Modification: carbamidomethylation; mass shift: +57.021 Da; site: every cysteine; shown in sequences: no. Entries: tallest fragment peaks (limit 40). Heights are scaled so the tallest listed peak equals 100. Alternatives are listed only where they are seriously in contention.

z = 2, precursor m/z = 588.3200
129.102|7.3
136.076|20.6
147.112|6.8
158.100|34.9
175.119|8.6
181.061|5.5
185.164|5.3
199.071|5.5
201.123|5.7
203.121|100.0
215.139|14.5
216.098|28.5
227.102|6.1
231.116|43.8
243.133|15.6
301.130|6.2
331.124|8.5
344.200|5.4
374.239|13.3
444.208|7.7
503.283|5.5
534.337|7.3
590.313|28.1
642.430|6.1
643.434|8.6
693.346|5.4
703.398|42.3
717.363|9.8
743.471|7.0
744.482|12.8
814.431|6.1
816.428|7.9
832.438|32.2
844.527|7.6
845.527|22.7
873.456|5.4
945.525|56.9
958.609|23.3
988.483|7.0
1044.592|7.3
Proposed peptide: MVLELSENLK
Conf.: 0.99
Chemical formula: C51H90N12O17S
Precursor error: -1.1 ppm
Protein: CMP-N-acetylneuraminate-beta-galactosamide-alpha-2,3-sialyltransferase 1 (ST3GAL1, Q11201)
Residues: 42-51
Neutral mass: 1174.625 Da
Fragment annotation:
| m/z | ion |
|---|---|
| 147.112 | y1 |
| 374.239 | y3 |
| 503.283 | y4 |
| 590.313 | y5 |
| 703.398 | y6 |
| 832.438 | y7 |
| 945.525 | y8 |
| 1044.592 | y9 |
| 231.116 | b2 |
| 344.200 | b3 |
| 129.102 | y1-H2O |
| 814.431 | y7-H2O |
| 203.121 | a2 |
| 201.123 | internal-LS |
| 215.139 | internal-LE-CO |
| 243.133 | internal-LE |
| 331.124 | internal-SEN |
| 444.208 | internal-LSEN |

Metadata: The origin of the sample is Homo sapiens. Ion dissociation was performed by HCD.